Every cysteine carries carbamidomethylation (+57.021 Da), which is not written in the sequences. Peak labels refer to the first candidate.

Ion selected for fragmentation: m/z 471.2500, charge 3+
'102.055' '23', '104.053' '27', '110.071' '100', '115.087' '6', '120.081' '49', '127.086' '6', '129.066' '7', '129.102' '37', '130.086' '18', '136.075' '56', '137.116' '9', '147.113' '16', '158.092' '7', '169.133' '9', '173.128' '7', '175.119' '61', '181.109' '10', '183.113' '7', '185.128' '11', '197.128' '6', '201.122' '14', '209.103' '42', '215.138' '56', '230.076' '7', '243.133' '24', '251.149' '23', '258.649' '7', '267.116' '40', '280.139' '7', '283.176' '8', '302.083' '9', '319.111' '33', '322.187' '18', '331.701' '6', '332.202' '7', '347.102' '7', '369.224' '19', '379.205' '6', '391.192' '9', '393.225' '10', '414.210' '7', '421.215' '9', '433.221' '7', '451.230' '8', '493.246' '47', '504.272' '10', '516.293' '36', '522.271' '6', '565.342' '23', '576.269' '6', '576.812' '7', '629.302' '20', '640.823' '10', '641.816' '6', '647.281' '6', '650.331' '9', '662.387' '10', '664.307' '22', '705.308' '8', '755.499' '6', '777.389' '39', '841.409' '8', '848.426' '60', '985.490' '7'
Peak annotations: 175.119 -> y1 +R | 391.192 -> y3 +SE | 504.272 -> y4 +L | 664.307 -> y5 +C | 777.389 -> y6 +L | 848.426 -> y7 +A | 985.490 -> y8 +H | 493.246 -> y8^2 | 243.133 -> b2 +IE | 158.092 -> y1-17 | 647.281 -> y5-17 | 640.823 -> y11-18^2 | 215.138 -> a2 | 280.139 -> int AHA | 322.187 -> int IAH | 393.225 -> int IAHA | 451.230 -> int EIAH | 102.055 -> immonium E | 110.071 -> immonium H
Top candidate: IEIAHALCLSER
Probability: 99%
Modifications: only the fixed ones
Calculated monoisotopic mass: 1410.7289 Da
Explained intensity: 44%
Observed mass: 1410.728 Da
Stretches of unproven order: I1-E2, I3-A4, S10-E11

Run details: The sample comes from Homo sapiens. The digestion used trypsin. The experiment used HCD for fragmentation.